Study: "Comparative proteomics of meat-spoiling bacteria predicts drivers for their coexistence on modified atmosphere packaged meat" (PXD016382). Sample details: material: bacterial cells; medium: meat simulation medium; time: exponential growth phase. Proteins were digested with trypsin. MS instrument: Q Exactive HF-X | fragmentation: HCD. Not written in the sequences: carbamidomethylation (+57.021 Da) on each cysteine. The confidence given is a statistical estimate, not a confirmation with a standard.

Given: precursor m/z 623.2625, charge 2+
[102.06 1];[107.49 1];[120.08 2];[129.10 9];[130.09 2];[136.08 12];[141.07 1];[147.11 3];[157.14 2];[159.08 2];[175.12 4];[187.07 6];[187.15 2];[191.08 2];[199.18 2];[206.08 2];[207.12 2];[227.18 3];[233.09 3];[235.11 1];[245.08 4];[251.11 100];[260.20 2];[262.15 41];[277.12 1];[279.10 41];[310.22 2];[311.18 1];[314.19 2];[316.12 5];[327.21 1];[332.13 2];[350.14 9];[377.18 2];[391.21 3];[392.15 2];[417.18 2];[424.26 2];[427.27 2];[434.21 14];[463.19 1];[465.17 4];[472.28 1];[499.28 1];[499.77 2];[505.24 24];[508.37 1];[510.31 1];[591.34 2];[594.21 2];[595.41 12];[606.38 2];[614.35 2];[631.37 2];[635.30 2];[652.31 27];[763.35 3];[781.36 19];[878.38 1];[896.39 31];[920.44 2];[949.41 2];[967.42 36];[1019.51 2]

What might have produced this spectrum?
DYADEFAGDSR
Estimated confidence: very high, 99%
Other contenders: -

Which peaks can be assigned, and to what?
y1: 175.12
y2: 262.15
y3: 377.18
y4: 434.21
y5: 505.24
y6: 652.31
y7: 781.36
y8: 896.39
y9: 967.42
b2: 279.10
b3: 350.14
b4: 465.17
b5: 594.21
y4-NH3: 417.18
y7-H2O: 763.35
y8-H2O: 878.38
y9-H2O: 949.41
b3-H2O: 332.13
a2: 251.11
int(AD-CO): 159.08
int(AD): 187.07
int(YA-CO): 207.12
int(YA): 235.11
int(DE): 245.08
int(EF): 277.12
int(ADE): 316.12
int(DEF): 392.15
int(ADEF): 463.19
Imm-E: 102.06
Imm-F: 120.08
Imm-Y: 136.08

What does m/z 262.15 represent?
m/z 262.15 represents y2, namely the last 2 residues (SR), charge 1+.

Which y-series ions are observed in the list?
y1, y2, y3, y4, y5, y6, y7, y8 and y9.